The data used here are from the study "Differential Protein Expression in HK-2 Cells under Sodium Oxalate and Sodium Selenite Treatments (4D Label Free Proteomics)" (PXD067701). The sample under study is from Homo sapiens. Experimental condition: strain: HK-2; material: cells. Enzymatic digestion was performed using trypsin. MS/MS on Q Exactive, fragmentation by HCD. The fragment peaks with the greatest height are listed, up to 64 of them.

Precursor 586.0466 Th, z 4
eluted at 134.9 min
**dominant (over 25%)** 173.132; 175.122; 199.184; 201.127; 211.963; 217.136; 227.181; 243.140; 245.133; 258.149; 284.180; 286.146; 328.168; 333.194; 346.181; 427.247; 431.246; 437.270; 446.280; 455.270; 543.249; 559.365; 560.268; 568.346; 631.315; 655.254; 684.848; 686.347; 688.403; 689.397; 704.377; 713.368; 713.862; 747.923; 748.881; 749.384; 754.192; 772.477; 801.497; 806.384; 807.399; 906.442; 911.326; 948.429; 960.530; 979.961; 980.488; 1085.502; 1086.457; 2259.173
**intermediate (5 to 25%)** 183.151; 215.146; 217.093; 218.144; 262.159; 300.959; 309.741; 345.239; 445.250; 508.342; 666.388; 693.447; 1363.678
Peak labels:
431.25: y3 +FHK
948.43: y7
1085.50: y8 +H
543.25: y8²⁺
684.85: y11²⁺ +GLI
713.37: y12²⁺ +G
748.88: y13²⁺ +A
806.38: y14²⁺ +D
906.44: y16²⁺ +TV
979.96: y17²⁺ +F
286.15: b3 +DGI
631.32: b6 +PFT
258.15: a3
749.38: y13²⁺+i
Top candidate: DGIPFTVDAGGLIHC(+57.02)IEDFHK, 0.90
Calculated monoisotopic mass: 2340.1209 Da
Precursor mass error: +15.5 ppm
Intensity explained: 24%
Cleavages seen: 11 of 20
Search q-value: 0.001
Source protein: Lipoma-preferred partner (LPP, Q93052)
Position in protein: 510-530
Species: Homo sapiens
Neutral mass: 2340.157 Da
Order not fixed by the main ion series: D1-I3, G11-I13, C15-D18, F19-K21